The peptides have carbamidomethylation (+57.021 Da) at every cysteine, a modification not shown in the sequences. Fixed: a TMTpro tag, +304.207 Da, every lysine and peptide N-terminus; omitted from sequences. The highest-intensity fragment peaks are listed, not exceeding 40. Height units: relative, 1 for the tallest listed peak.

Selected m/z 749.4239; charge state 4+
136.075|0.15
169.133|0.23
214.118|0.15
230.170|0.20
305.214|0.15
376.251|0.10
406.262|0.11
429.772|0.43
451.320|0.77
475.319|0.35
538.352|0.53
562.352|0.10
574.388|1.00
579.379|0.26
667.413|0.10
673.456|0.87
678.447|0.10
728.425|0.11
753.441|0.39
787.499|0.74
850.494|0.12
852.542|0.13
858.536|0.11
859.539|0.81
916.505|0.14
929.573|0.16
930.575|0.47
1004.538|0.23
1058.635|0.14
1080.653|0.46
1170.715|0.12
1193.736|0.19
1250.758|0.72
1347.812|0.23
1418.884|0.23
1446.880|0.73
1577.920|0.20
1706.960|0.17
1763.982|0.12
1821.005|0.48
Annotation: 451.320 (y1), 579.379 (y2), 678.447 (y3), 850.494 (y5), 852.542 (b2), 1080.653 (b4), 1193.736 (b5), 1250.758 (b6), 1347.812 (b7), 1446.880 (b8), 1577.920 (b9), 1706.960 (b10), 1763.982 (b11), 1821.005 (b12), 562.352 (y2-NH3), 1418.884 (a8), 305.214 (cleaved tag)
Possible sequences:
#1 KDIDLGPVMEGGPVGAGDVQK: 99%
PTMs: only the fixed ones; Precursor mass error: -0.4 ppm; Precursor neutral mass: 2993.666 Da; Stretches of unproven order: K1-D2, I3-D4, P13-A16, G17-D18
Looks chimeric with: AVVVNAAQLASYSQSK [z=3] - 475.319 (b2), 538.352 (y2), 574.388 (b3), 673.456 (b4), 753.441 (y4), 787.499 (b5), 858.536 (b6), 916.505 (y5), 929.573 (b7), 1170.715 (b9)

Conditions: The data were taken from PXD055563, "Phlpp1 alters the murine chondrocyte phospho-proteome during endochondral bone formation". Species of origin: Mus musculus. Conditions of this sample: material: chondrocytes; extract: total protein (unenriched); fraction: 05. The digesting enzyme was trypsin. The measurements were made on Orbitrap Fusion Lumos.